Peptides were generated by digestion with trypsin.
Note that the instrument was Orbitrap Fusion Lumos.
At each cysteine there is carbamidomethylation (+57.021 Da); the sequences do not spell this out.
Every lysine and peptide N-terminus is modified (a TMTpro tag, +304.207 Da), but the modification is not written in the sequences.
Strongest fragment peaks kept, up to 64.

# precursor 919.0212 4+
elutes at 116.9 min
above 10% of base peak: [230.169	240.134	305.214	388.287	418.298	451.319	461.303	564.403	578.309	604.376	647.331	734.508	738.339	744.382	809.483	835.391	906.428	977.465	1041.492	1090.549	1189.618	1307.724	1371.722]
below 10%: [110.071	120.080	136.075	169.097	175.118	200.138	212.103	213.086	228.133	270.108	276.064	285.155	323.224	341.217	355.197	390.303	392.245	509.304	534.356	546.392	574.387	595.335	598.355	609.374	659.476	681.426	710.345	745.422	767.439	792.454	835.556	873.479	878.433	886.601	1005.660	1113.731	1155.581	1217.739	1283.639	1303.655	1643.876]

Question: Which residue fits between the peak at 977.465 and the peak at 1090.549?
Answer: Gap: 113.084 | Match: leucine or isoleucine (L/I) | Residue mass: 113.084

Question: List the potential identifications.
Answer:
* SGECPAALVGGINLLLKPNTSVQFM(+15.99)K (99%)

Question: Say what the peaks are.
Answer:
  120.08 F immonium
  169.10 int PA
  200.14 int IN-28
  212.10 int PN
  228.13 int IN
  240.13 int PAA
  285.16 int GIN
  305.21 cleaved tag
  341.22 int INL
  392.25 b_1
  451.32 y_1
  509.30 int PAALVG
  534.36 y_2-64
  546.39 int LK
  578.31 b_3
  598.36 y_2
  659.48 int LLK
  681.43 y_3-64
  710.35 a_4
  738.34 b_4
  745.42 y_3
  809.48 y_4-64
  835.39 b_5
  873.48 y_4
  878.43 a_6
  906.43 b_6
  977.47 b_7
  1090.55 b_8
  1189.62 b_9
  1303.66 b_11
  1307.72 y_9-64
  1371.72 y_9
  1643.88 b_14

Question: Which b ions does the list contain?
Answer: b1, b3, b4, b5, b6, b7, b8, b9, b11 and b14.

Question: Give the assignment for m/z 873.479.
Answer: The ion y_4 gives the peak at m/z 873.479; it corresponds to the last 4 residues (QFMK), charge 1+.

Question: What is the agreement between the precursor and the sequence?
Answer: The calculated m/z comes out at 919.0214, for an error of -0.2 ppm.